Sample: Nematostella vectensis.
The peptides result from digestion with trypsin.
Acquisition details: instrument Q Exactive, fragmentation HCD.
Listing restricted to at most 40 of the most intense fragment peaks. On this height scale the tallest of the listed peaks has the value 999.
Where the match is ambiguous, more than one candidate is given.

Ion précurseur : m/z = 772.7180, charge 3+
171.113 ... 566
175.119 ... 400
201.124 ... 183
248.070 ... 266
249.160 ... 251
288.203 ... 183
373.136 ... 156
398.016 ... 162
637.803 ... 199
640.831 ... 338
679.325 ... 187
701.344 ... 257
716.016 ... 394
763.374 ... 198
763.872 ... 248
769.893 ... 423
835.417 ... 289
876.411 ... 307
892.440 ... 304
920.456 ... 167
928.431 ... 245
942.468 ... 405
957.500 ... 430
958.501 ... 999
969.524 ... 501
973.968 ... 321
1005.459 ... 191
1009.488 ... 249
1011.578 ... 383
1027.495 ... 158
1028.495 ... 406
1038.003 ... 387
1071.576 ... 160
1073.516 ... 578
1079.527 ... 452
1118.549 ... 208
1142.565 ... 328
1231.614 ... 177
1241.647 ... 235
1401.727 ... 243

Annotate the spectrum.
y1 = 175.119; y6 = 876.411; y7 = 1005.459; y8 = 1118.549; y9 = 1231.614; y11 = 1401.727; y12^2 = 769.893; y13^2 = 835.417; y14^2 = 892.440; y15^2 = 973.968; y16^2 = 1009.488; y17^2 = 1038.003; y18^2 = 1073.516; y18^3 = 716.016; b2 = 171.113

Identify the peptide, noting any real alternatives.
GIAGAYNMHGLLLEHQC[Carbamidomethyl]LYR
Certainty: confident, 99%